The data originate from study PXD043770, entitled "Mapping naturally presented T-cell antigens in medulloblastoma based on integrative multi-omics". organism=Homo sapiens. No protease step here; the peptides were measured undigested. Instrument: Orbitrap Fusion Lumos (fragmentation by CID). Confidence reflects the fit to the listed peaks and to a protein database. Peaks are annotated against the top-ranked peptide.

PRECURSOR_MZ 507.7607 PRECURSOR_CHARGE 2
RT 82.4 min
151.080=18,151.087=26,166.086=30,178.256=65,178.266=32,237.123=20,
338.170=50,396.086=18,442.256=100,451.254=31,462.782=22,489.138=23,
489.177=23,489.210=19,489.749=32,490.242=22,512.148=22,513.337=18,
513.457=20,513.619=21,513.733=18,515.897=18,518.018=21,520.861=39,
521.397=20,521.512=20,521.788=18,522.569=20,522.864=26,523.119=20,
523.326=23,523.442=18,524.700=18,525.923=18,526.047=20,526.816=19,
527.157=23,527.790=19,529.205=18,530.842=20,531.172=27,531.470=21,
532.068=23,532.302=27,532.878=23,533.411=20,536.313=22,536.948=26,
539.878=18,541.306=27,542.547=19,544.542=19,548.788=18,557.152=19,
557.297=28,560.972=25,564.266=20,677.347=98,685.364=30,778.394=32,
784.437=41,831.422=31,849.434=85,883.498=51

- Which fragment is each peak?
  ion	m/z
y1 +F	166.086
y2 +A	237.123
y3 +T	338.170
y4 +L	451.254
b5	564.266
b6 +L	677.347
b7 +T	778.394
b8 +A	849.434
b8-H2O	831.422

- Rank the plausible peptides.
  LFDSTLTAF, very high, 99%